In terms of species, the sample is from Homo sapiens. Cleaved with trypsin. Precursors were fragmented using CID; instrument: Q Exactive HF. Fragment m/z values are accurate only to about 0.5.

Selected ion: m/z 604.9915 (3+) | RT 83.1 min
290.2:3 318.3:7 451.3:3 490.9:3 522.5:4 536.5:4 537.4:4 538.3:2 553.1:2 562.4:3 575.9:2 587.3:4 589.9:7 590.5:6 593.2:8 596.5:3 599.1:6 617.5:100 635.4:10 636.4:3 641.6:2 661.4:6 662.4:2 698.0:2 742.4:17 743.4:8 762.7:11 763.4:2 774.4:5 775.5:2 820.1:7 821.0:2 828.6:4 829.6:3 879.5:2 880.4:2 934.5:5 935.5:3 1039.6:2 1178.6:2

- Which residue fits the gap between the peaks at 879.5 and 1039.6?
  The observed gap, 160.1, agrees with the residue mass of cysteine (C) with carbamidomethylation, 160.0.

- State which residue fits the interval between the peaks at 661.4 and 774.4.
  Measured gap 113.0 versus residue mass 113.1: a match to leucine or isoleucine (L/I).

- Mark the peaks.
  y10-H2O 2+ at 617.5, y6 at 742.4, b10 2+ at 762.7, y6 13C at 743.4, b11 2+ at 820.1, b3 at 661.4, b5 at 934.5, b4 at 774.4, b6 2+ at 536.5, y2 at 290.2, b2 at 562.4, b5 13C at 935.5, b4 13C at 775.5, y7 at 879.5, b7-H2O 2+ at 575.9, b3 13C at 662.4, y8 at 1039.6, b9 2+ at 698.0

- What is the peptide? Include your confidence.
    [+304.2071]-EQVLC[+57.0215]HPLLEDR 0.99

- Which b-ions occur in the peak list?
  b2, b3, b4, b5, b6, b9, b10 and b11.